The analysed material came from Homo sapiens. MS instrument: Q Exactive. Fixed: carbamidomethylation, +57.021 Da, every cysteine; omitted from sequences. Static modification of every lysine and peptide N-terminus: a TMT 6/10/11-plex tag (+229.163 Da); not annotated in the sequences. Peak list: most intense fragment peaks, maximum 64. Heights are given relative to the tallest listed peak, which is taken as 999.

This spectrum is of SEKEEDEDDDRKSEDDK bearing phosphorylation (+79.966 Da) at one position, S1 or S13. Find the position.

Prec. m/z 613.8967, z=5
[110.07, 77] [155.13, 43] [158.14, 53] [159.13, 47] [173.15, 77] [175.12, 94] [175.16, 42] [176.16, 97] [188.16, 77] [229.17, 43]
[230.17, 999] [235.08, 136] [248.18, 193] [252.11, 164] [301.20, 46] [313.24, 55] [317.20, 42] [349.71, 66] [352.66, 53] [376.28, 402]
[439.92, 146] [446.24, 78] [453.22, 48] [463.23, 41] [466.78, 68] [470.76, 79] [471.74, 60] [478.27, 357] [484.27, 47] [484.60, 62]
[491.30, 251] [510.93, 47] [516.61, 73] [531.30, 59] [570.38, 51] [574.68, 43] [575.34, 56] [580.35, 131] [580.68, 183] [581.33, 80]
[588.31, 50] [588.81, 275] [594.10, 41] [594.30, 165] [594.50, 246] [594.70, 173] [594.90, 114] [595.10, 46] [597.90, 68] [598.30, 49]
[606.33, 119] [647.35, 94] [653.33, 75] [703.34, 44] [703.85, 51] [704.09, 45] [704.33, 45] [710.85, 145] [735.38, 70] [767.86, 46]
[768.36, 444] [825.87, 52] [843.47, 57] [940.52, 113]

Take b6(2+) at 588.81, b8(2+) at 710.85 and b9(2+) at 768.36: this evidence fits S13 and not S1. Assigned site S13: SEKEEDEDDDRKS[Phospho]EDDK.

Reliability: confident
Peak annotations:
230.17 → whole tag
317.20 → b1
376.28 → y1
446.24 → b2
466.78 → b4(2+)
491.30 → y2
510.93 → y8(3+)
531.30 → b5(2+)
581.33 → y6-H3PO4(2+)
588.31 → y3-H2O
588.81 → b6(2+)
594.30 → prec-H3PO4(5+)
594.50 → prec-H3PO4(5+) M+1
594.70 → prec-H3PO4(5+) M+2
594.90 → prec-H3PO4(5+) M+3
606.33 → y3
653.33 → b7(2+)
710.85 → b8(2+)
735.38 → y4
768.36 → b9(2+)
825.87 → b10(2+)